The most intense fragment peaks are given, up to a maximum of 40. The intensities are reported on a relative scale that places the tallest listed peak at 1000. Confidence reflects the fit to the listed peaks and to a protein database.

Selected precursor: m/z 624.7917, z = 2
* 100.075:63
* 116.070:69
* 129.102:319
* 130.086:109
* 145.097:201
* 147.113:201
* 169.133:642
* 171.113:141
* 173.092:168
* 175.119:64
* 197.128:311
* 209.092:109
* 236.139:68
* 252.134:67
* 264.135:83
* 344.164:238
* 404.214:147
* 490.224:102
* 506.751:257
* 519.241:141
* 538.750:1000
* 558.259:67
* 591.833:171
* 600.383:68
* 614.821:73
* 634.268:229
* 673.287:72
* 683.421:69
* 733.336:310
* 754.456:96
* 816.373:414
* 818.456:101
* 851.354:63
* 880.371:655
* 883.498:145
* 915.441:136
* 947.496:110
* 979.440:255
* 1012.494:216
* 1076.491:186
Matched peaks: 129.102 (y1-H2O); 130.086 (y1-NH3); 145.097 (a2); 147.113 (y1); 169.133 (int PV-CO); 173.092 (b2); 197.128 (int PV); 252.134 (b3-H2O); 344.164 (int PVM[+15.9949]); 404.214 (y3); 490.224 (y8++); 506.751 (y9-CH4SO++); 519.241 (y4); 538.750 (y9++); 558.259 (int PVM[+15.9949]VD); 634.268 (y5); 673.287 (int PVM[+15.9949]VDD); 733.336 (y6); 816.373 (y7-CH4SO); 880.371 (y7); 915.441 (y8-CH4SO); 979.440 (y8); 1012.494 (y9-CH4SO); 1076.491 (y9)
Candidate sequences:
* ATPVM[+15.9949]VDDNE[+14.0157]K [85%]
Molecular formula: C51H85N13O21S; Precursor error: -1.2 ppm; Explained intensity: 81%; Bond coverage: 8 of 10; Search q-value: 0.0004; Observed mass: 1247.569 Da

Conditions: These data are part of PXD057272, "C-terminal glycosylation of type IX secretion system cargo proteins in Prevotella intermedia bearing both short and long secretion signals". Sampled organism(s): Prevotella intermedia ATCC 25611 = DSM 20706. Cleavage enzyme: trypsin. The mass spectrometer used for acquisition was Orbitrap Fusion Lumos.